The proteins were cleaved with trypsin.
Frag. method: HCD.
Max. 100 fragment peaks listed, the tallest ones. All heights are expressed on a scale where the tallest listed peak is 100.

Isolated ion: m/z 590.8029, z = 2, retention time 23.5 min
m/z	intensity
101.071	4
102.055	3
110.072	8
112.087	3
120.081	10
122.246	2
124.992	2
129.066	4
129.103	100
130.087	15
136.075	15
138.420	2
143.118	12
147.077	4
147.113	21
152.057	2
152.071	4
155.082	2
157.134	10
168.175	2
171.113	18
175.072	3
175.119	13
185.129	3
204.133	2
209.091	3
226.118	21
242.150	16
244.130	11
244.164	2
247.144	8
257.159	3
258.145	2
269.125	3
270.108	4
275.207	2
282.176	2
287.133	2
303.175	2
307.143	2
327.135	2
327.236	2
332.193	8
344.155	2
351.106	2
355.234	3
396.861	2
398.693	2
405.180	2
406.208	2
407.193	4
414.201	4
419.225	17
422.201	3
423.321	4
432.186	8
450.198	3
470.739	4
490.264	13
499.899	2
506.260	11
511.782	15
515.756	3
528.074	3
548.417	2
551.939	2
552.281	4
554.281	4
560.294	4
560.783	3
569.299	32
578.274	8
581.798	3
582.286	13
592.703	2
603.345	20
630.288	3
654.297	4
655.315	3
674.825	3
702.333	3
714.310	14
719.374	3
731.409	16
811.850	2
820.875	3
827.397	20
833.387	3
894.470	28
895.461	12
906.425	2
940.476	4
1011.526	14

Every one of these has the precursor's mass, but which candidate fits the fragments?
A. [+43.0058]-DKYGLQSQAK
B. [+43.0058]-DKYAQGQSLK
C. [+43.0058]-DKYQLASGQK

Result: C, [+43.0058]-DKYQLASGQK.

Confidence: 99%
Fragment assignments: 147.11 [y1], 332.19 [y3], 419.23 [y4], 490.26 [y5], 603.35 [y6], 731.41 [y7], 894.47 [y8], 511.78 [y9++], 287.13 [b2], 450.20 [b3], 906.43 [b8], 129.10 [y1-H2O], 130.09 [y1-NH3], 257.16 [y2-H2O], 258.15 [y2-NH3], 269.13 [b2-H2O], 270.11 [b2-NH3], 432.19 [b3-H2O], 422.20 [a3], 581.80 [p-H2O++], 582.29 [p-NH3++], 344.16 [int(ASGQ)], 101.07 [immonium Q], 136.08 [immonium Y]